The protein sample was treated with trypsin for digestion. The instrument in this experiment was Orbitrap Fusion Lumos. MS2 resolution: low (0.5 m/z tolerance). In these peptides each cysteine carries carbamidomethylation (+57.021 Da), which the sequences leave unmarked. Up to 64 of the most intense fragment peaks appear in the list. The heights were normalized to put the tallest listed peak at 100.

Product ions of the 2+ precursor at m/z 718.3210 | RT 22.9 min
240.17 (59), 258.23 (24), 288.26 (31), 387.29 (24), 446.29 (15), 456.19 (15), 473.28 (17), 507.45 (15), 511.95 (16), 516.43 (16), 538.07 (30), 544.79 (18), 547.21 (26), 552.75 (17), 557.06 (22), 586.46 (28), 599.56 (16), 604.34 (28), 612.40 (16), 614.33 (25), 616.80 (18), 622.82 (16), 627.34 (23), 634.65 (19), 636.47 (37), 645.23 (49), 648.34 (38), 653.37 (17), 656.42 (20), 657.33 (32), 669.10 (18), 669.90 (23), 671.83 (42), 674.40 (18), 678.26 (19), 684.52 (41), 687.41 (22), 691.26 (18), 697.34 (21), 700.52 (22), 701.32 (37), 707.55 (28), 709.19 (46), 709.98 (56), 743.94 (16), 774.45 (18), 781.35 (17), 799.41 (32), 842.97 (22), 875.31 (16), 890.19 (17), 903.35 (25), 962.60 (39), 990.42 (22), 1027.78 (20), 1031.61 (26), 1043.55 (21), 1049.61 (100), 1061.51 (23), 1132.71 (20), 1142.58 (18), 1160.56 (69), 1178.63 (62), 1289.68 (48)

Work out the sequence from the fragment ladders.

The precursor has m/z 718.3210 and charge 2+, which gives a neutral mass of 1434.627 Da.

y ions in order from the C-terminus, measured from water plus a proton (19.018):
y? 547.21: +528.19 = a gap, left open
y? 684.52: +137.31 = H
y? 799.41: +114.89 = D
y? 962.60: +163.19 = Y
y? 1049.61: +87.01 = S
y? 1178.63: +129.02 = E
Intact peptide (MH+) less the final y ion: 257.00 = a gap consistent with A + W, or C(+57.02) + P, or E + K/Q, or R + T

The b ladder begins at 1.007 (a proton) and is read from the N-terminus:
b2 258.23: +257.22 = a gap consistent with A + W, or C(+57.02) + P, or E + K/Q, or R + T
b3 387.29: +129.06 = E
b? 990.42: +603.13 = a gap, left open
b? 1061.51: +71.09 = A
b? 1160.56: +99.05 = V
b? 1289.68: +129.12 = E
From the last b ion up to MH+ less water: 127.94 = K/Q

Across the two ladders, b 990.42 to the complement of y 547.21: 100.99 = T

The steps fix <257.22>ESYDHTAVE(K/Q), where a mass stands for residues that they leave open.

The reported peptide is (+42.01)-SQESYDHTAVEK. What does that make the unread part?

- (+42.01)-SQ: calculated 257.101, observed 257.22
Total: 1434.626 Da calculated, 1434.627 Da from the precursor.

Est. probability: 0.99
Marked peaks: y(5)+ at 547.21, y(6)+ +H at 684.52, y(7)+ +D at 799.41, y(8)+ +Y at 962.60, y(9)+ +S at 1049.61, y(10)+ +E at 1178.63, b(2)+ +(+42.01)-SQ at 258.23, b(3)+ +E at 387.29, b(8)+ at 990.42, b(9)+ +A at 1061.51, b(10)+ +V at 1160.56, b(11)+ +E at 1289.68, y(9)-H2O+ at 1031.61, b(2)-H2O+ at 240.17, b(4)-H2O+ at 456.19, b(9)-H2O+ at 1043.55, b(10)-H2O+ at 1142.58, y(4)+ or a(4)+ at 446.29, precursor-H2O++ at 709.19